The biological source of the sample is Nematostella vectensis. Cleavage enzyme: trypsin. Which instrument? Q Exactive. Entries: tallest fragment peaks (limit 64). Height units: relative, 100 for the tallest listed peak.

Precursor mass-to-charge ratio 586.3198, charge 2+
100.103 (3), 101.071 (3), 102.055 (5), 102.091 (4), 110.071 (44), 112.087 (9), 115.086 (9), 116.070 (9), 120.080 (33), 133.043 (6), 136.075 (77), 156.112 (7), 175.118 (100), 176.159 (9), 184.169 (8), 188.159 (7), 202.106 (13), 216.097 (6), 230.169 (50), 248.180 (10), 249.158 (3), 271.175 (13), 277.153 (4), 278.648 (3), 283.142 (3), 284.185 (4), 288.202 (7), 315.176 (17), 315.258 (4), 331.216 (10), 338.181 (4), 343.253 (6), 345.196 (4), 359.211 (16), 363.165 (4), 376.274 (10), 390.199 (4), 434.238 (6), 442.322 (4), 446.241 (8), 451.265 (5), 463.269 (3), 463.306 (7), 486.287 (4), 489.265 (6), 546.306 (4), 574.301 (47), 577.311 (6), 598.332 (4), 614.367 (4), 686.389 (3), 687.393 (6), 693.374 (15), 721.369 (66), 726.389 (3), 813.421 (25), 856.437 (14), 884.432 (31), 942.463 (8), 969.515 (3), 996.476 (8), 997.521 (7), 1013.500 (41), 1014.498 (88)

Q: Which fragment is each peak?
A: [(175.12, "y1"), (288.20, "y2"), (451.27, "y3"), (598.33, "y4"), (726.39, "y5"), (813.42, "y6"), (359.21, "b1"), (446.24, "b2"), (574.30, "b3"), (721.37, "b4"), (884.43, "b5"), (997.52, "b6"), (271.18, "y2-NH3"), (434.24, "y3-NH3"), (331.22, "a1"), (546.31, "a3"), (693.37, "a4"), (856.44, "a5"), (969.52, "a6"), (577.31, "precursor-H2O^2"), (216.10, "internal-SQ"), (249.16, "internal-YL-CO"), (277.15, "internal-YL"), (363.17, "internal-SQF"), (101.07, "imm(Q)"), (102.06, "imm(E)"), (112.09, "imm(R-NH3)"), (120.08, "imm(F)"), (136.08, "imm(Y)"), (230.17, "tag ion")]

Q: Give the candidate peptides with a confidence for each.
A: (tmt)-ESQFYLR [99%]